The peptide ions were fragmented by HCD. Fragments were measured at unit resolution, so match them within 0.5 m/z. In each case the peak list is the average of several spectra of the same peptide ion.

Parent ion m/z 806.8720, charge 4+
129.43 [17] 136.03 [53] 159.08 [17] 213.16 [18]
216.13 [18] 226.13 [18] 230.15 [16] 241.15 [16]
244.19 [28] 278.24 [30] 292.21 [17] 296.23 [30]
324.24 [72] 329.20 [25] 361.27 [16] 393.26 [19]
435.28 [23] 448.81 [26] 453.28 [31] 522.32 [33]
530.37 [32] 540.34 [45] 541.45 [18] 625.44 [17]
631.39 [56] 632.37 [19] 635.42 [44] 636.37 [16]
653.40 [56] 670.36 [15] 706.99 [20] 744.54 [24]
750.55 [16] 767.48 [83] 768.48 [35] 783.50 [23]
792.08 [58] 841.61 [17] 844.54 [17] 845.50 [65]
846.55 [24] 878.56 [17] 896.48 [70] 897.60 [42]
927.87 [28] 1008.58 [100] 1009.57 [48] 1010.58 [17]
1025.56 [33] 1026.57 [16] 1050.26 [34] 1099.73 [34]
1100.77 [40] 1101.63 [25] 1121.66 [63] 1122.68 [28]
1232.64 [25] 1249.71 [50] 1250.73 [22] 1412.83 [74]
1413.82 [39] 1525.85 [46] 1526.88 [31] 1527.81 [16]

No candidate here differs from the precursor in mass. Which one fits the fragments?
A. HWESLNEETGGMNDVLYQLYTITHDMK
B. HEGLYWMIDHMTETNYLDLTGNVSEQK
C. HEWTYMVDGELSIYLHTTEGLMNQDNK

Choice A (HWESLNEETGGMNDVLYQLYTITHDMK).

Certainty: 99%
Peaks accounted for:
ion	m/z
Y immonium	136.03
W immonium	159.08
y2+	278.24
a2+	296.23
b2+	324.24
y3+	393.26
b3-H2O+	435.28
b7++	448.81
b3+	453.28
b4-H2O+	522.32
y4+	530.37
b4+	540.34
b4+ iso1	541.45
a5+ or y10++	625.44
y5+	631.39
y5+ iso1	632.37
b5-H2O+	635.42
b5-H2O+ iso1	636.37
b5+	653.40
y11++	706.99
y6+	744.54
b6+	767.48
b6+ iso1	768.48
b14-H2O++	792.08
b15-H2O++	841.61
y7+	845.50
y7+ iso1	846.55
b7-H2O+	878.56
b7+	896.48
b7+ iso1	897.60
y15++	927.87
y8+	1008.58
y8+ iso1	1009.57
b8+	1025.56
b8+ iso1	1026.57
y18++	1050.26
y19++	1100.77
y9+	1121.66
y9+ iso1	1122.68
y10+	1249.71
y10+ iso1	1250.73
y11+	1412.83
y11+ iso1	1413.82
y12+	1525.85
y12+ iso1	1526.88